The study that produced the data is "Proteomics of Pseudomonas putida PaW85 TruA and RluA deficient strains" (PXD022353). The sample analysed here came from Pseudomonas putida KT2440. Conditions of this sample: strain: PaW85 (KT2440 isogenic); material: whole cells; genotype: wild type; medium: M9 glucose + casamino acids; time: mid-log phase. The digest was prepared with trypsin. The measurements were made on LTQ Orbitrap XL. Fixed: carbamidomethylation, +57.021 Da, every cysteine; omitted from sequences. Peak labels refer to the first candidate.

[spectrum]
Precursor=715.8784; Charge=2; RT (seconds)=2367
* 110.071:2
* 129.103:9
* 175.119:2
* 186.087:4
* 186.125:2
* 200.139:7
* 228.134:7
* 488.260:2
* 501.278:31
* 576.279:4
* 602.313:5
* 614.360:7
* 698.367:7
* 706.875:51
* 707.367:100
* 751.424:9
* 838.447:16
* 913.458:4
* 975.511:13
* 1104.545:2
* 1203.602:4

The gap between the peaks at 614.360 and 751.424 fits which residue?
Spacing 137.064 -> histidine (H), residue mass 137.059.

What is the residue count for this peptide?
Residue count: 13.

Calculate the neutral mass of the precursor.
1429.742 Da [(m/z − 1.00728) × 2].

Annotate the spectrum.
707.367 -> precursor-NH3++; 706.875 -> precursor-H2O++; 501.278 -> y5; 838.447 -> y8; 975.511 -> y9; 751.424 -> y7; 614.360 -> y6; 228.134 -> b2; 200.139 -> a2; 602.313 -> y11++; 576.279 -> b5-NH3; 1203.602 -> y11; 913.458 -> b8-NH3; 175.119 -> y1; 488.260 -> y9++; 1104.545 -> y10; 110.071 -> immonium H

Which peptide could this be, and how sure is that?
QVVEHSHLPAASR (confidence 99%)

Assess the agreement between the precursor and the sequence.
The theoretical m/z is 715.8786, which gives an error of -0.3 ppm.

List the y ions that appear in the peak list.
y1, y5, y6, y7, y8, y9, y10 and y11.